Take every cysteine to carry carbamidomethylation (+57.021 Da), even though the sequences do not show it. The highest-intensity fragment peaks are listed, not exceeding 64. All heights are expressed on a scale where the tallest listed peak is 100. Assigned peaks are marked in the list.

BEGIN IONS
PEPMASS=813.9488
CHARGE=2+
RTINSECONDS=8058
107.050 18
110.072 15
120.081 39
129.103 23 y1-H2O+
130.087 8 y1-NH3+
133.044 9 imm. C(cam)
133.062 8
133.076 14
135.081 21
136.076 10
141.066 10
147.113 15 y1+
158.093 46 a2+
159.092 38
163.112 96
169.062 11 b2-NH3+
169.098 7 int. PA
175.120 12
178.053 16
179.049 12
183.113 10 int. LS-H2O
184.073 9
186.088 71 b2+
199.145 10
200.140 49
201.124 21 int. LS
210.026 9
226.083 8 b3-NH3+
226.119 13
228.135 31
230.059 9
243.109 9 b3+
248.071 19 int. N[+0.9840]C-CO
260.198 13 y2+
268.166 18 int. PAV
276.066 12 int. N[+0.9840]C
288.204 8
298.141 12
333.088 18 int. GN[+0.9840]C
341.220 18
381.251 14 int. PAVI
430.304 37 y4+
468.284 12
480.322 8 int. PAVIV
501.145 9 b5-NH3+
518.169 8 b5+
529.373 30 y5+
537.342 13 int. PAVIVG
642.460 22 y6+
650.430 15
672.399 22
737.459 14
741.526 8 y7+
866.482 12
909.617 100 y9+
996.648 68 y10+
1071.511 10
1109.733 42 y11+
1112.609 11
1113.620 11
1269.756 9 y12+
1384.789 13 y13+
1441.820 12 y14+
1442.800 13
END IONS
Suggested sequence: NAGN[+0.9840]CLSPAVIVGLLK, probability 0.99
Molecular formula: C71H123N19O22S
Theoretical neutral mass: 1625.8811 Da
Precursor error: +1.2 ppm
Cleavages seen: 12 of 15
Source protein: D-3-phosphoglycerate dehydrogenase (PHGDH, O43175)
Residues: 365-380
Taxon: Homo sapiens
Order taken from the database: N1-A2, P8-A9, G13-L14

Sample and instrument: Source species: Homo sapiens. Conditions of this sample: strain: Huh7.5; material: hepatoma cells; treatment: transfected with eYFP-ATZ; extract: GFP-Trap pull-down of eYFP-ATZ. The protein sample was treated with trypsin for digestion. Fragmentation = HCD.